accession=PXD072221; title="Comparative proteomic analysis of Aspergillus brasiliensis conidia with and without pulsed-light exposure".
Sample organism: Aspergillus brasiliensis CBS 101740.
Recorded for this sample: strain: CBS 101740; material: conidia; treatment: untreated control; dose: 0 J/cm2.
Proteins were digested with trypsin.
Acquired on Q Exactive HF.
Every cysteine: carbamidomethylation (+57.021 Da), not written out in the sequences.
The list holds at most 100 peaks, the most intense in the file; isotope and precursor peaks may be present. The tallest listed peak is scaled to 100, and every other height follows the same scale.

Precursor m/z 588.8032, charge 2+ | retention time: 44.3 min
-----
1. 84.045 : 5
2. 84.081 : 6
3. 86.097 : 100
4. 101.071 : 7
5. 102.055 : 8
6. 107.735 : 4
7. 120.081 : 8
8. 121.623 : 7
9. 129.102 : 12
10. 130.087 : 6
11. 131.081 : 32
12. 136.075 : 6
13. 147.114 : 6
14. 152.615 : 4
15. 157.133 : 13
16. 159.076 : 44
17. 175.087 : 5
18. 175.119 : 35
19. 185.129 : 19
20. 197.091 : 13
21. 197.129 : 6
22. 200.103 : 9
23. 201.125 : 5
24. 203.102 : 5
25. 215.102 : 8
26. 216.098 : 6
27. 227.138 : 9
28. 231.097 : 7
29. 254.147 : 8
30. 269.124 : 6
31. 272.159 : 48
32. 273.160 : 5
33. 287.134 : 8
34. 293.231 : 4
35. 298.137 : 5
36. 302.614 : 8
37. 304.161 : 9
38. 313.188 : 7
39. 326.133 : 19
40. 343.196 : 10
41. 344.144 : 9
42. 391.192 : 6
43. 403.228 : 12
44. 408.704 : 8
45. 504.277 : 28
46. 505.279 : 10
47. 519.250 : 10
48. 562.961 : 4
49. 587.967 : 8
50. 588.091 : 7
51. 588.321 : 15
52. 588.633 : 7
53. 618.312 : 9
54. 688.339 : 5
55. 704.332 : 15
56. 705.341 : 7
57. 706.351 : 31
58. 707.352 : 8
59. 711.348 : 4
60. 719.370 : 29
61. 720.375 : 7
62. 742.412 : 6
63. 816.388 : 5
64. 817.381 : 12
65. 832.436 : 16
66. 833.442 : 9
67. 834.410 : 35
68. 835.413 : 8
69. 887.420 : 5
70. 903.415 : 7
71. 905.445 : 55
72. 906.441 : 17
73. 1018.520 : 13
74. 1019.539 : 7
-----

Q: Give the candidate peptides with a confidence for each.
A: SALAQW(+15.99)TVER
Posterior probability: 0.90

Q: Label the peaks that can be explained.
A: E-18 immonium 84.045, L/I immonium 86.097, Q immonium 101.071, E immonium 102.055, a2 131.081, int(AL-28) 157.133, b2 159.076, y1 175.119, int(AL) 185.129, int(AQ) 200.103, int(TV) 201.125, b3-18 254.147, b3 272.159, b3 iso1 273.160, y2-17 287.134, y2 304.161, int(LAQ) 313.188, b4 343.196, y3 403.228, y6-18^2 408.704, y4 504.277, y4 iso1 505.279, y5-18 688.339, y5 706.351, y5 iso1 707.352, y6-17 817.381, y6 834.410, y6 iso1 835.413, y7 905.445, y7 iso1 906.441, y8 1018.520

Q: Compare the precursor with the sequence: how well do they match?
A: The calculated m/z equals 588.8040; accordingly, the error equals -1.4 ppm.